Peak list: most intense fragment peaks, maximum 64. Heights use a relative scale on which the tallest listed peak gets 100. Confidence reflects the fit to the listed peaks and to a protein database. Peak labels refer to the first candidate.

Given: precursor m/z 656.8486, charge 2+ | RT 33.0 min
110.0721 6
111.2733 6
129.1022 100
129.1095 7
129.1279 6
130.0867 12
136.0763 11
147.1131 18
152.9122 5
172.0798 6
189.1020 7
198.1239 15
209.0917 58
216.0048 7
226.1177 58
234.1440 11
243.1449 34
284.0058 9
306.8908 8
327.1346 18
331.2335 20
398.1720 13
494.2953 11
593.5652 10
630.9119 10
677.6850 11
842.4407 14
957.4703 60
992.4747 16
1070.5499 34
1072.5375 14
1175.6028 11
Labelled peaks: 147.1131 [y1+ +K], 331.2335 [y3+ +AI], 494.2953 [y4+ +Y], 842.4407 [y7+ +GQY], 957.4703 [y8+ +D], 1070.5499 [y9+ +L], 243.1449 [b2+ +NK], 129.1022 [y1-H2O+], 130.0867 [y1-NH3+], 226.1177 [b2-NH3+], 327.1346 [int. YY], 398.1720 [int. YYA], 136.0763 [imm Y]
Top candidate: NKLDGQYYAIK (99%)
Precursor mass error: +0.3 ppm; Explained intensity: 64%; Order not fixed by the main ion series: N1-K2, G5-Y7, A9-I10

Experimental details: The specimen is from Homo sapiens. Digestion was done with trypsin. Acquired with HCD fragmentation.